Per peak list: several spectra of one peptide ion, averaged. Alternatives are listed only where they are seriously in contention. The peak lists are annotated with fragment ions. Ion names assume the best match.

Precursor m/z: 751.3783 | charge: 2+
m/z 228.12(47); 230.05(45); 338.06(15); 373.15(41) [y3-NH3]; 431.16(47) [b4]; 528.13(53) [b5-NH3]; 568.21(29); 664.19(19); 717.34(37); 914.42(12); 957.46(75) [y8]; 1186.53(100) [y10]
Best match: DSLDNLQNLVENK
P(correct): 90%
Chemical formula: C62H104N18O25 | Matched intensity: 61%

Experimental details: Sample source (organism): Zea mays. Precursors were fragmented using HCD. Fragments were measured at unit resolution, so match them within 0.5 m/z.